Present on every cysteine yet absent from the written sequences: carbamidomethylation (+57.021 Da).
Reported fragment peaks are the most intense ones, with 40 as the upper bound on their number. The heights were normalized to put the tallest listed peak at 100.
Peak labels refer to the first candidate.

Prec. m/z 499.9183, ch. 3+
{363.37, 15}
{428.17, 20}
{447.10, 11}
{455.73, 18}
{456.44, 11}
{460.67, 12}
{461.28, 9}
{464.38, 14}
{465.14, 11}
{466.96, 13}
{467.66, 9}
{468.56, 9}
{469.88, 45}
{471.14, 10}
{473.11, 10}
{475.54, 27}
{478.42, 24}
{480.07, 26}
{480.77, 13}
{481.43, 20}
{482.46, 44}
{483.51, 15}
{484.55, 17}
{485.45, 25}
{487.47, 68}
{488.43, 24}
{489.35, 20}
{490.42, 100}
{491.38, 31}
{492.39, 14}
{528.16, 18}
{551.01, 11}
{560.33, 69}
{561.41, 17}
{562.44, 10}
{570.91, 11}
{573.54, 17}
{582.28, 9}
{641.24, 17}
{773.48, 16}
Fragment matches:
b6++: 363.37
b9++: 469.88
b4: 482.46
b4 M+1: 483.51
y5: 560.33
y5 M+1: 561.41
y8: 773.48
Assignment: TDKHNEGGVGNTLR
Probability: 90%
Modifications: none
Elemental formula: C60H100N22O23
Mass error: -0.1 ppm
Explained intensity: 25%
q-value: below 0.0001
Observed mass: 1496.733 Da
Order not fixed by the main ion series: T1-H4, N5-E6, G7-V9, G10-R14

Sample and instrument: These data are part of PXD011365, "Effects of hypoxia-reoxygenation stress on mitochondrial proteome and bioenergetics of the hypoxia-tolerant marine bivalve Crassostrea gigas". Sample origin: Magallana gigas. Conditions of this sample: material: gill mitochondria; extract: phosphoprotein-enriched mitochondrial proteins. Proteins were cut into peptides with trypsin. Fragment tolerance: 0.5 m/z.